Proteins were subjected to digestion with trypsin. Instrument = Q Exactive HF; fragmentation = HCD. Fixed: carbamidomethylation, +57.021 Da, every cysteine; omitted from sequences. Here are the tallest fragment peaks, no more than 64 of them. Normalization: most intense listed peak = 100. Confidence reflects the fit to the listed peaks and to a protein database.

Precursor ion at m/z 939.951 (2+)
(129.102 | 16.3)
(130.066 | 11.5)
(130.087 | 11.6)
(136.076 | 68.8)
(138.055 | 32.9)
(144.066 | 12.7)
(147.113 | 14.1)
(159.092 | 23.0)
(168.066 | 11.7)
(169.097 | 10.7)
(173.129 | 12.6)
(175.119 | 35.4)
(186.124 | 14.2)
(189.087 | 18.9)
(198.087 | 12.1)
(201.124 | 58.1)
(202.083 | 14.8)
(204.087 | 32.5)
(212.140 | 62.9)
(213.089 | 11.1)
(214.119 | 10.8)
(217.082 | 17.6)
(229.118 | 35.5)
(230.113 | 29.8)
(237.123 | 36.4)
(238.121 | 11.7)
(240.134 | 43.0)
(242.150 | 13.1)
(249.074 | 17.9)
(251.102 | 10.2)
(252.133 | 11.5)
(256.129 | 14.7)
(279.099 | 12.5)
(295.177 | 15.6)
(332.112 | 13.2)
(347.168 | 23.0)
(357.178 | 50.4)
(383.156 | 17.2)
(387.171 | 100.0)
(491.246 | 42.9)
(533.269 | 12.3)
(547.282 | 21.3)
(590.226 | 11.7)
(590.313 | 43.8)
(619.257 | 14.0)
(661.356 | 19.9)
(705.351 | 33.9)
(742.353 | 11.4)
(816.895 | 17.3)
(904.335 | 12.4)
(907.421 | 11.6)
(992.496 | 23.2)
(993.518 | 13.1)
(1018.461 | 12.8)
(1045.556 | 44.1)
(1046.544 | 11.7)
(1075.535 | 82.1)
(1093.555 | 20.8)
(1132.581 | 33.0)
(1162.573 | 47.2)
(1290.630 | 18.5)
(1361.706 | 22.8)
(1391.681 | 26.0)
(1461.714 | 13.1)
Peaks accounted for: y1 147.11 | y5 491.25 | y6 590.31 | y7 661.36 | y11 1045.56 | y12 1132.58 | y14 1361.71 | b2 256.13 | b3 387.17 | b5 619.26 | y1-H2O 129.10 | y1-NH3 130.09 | b2-H2O 238.12
Call: [Formyl]-NIMMTQSPSSLAVSAGEK
Reliability: probable
Other possibilities: none
Modified residues: formylation on the N-terminus
Calculated monoisotopic mass: 1877.8863 Da
Intensity explained: 24%
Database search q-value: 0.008
Precursor neutral mass: 1877.887 Da